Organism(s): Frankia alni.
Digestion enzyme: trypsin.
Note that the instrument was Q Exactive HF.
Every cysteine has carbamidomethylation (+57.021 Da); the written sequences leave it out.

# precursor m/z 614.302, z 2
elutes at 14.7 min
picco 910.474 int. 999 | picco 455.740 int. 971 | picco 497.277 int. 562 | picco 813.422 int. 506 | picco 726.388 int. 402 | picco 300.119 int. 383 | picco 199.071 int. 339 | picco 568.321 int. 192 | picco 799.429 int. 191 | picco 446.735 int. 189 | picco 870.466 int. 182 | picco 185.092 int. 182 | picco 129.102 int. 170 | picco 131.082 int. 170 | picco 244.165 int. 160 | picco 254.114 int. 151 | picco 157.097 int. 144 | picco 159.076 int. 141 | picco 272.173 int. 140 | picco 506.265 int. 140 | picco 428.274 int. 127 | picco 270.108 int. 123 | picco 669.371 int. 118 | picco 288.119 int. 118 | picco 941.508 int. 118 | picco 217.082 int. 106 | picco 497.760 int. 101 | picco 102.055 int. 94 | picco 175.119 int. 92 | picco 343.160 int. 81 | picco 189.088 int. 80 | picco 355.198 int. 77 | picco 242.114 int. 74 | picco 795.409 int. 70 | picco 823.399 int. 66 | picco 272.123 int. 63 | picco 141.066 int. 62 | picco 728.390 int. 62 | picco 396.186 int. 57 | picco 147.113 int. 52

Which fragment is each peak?
175.119 [y1]; 272.173 [y2]; 568.321 [y5]; 669.371 [y6]; 726.388 [y7]; 813.422 [y8]; 910.474 [y9]; 455.740 [y9++]; 506.265 [y10++]; 217.082 [b2]; 795.409 [y8-H2O]; 446.735 [y9-H2O++]; 199.071 [b2-H2O]; 300.119 [b3-H2O]; 189.088 [a2]; 131.082 [GT-CO internal]; 141.066 [GT-H2O internal]; 157.097 [PS-CO internal]; 159.076 [GT internal]; 185.092 [PS internal]; 242.114 [PSG internal]; 343.160 [TPSG internal]

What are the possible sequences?
DTTPSGTAPQPR
Conf.: secure, 99%

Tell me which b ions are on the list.
b2.

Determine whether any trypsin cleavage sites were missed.
No.

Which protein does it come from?
2-oxoglutarate dehydrogenase, E1 component (SucA) (sucA, Q0RD67), residues 867 to 878.

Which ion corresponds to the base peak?
Ion: y9. m/z: 910.474. Corresponds to the last 9 residues (PSGTAPQPR), charge 1+.